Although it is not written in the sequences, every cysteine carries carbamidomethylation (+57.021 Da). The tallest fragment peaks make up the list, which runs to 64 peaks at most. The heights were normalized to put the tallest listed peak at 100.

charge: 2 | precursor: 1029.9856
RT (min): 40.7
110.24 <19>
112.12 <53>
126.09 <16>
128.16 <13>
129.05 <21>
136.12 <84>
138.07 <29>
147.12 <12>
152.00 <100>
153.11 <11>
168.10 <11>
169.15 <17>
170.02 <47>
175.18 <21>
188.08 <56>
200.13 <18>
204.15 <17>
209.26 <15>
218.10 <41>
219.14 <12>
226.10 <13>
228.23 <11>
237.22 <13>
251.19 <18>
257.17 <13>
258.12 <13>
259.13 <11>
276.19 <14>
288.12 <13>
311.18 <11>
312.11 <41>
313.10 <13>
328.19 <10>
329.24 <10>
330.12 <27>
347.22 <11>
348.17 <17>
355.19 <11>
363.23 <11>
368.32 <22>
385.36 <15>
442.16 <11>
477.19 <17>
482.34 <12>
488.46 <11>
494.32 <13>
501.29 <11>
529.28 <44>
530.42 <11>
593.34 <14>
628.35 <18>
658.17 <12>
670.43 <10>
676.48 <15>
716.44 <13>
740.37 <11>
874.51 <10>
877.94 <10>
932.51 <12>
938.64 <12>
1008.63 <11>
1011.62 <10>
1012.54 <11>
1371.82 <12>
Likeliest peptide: DYIHVMDLADGHVVAM[Oxidation]EK
Match probability: 90%
Not ruled out: nothing close
PTMs: oxidation on M16 | Formula: C89H139N23O29S2 | Monoisotopic mass: 2057.9550 Da | Explained intensity: 26% | Bonds covered: 7 of 17 | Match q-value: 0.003 | Protein: UDP-glucose 4-epimerase (galE, P09147) | Organism: Escherichia coli | Order not fixed by the main ion series: D1-H4, M6-D7, L8-V13, A15-M16
Ions assigned: {"147.12": "y1", "276.19": "y2", "494.32": "y4", "593.34": "y5", "716.44": "y13^2", "529.28": "b4", "628.35": "b5", "874.51": "b7", "129.05": "y1-H2O", "477.19": "y4-NH3", "251.19": "a2", "501.29": "a4 or y9^2", "110.24": "immonium H", "136.12": "immonium Y", "530.42": "b4 13C"}

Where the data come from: This sample is of Escherichia coli origin. Overnight Mueller-Hinton II broth cultures pelleted; lysis in deoxycholate buffer with heat and sonication, reduction, alkylation, acetone precipitation, trypsin digestion; nano-LC C18 90-min gradient, Orbitrap Fusion Lumos DDA, HCD with ion trap MS/MS. Recorded for this sample: material: cell pellet; medium: Mueller-Hinton II broth; time: overnight culture. Digestion was done with trypsin. Spectra from Orbitrap Fusion Lumos, fragmentation method HCD. Low-resolution MS/MS; allow 0.5 m/z on fragment masses.